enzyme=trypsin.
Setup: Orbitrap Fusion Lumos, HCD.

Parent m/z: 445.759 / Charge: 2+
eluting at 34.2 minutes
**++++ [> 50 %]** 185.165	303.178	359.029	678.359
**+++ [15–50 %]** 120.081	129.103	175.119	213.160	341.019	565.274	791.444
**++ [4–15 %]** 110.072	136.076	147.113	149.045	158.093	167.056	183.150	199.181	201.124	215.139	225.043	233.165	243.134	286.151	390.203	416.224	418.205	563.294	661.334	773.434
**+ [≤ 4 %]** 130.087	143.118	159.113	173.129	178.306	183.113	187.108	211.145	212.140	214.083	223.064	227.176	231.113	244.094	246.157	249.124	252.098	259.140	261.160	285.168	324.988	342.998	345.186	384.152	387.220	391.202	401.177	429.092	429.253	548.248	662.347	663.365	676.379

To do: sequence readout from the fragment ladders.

The precursor's neutral mass is 889.503 Da, given m/z 445.759 and charge 2+.

The y series is read from the C-terminus and starts from water plus a proton (19.018):
y1 175.119: +156.101 = R
y2 303.178: +128.059 = Q
y3 418.205: +115.027 = D
y4 565.274: +147.069 = F
y5 678.359: +113.085 = L/I
y6 791.444: +113.085 = L/I
Gap from the last y ion to MH+: 99.07 = V

The match is the peptide VLLFDQR. Its calculated mass is 889.502 Da. The masses do not tell L from I, so that choice is not read from the ladders.

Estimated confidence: 0.99
Explained peaks:
120.081: imm. F
158.093: y1-NH3+
175.119: y1+
185.165: a2+
199.181: int(LL-CO)
213.160: b2+
227.176: int(LL)
233.165: int(LF-CO)
244.094: int(DQ)
261.160: int(LF)
285.168: y2-H2O+
286.151: y2-NH3+
303.178: y2+
387.220: y6-H2O++
401.177: y3-NH3+
418.205: y3+
548.248: y4-NH3+
565.274: y4+
661.334: y5-NH3+
678.359: y5+
773.434: y6-H2O+
791.444: y6+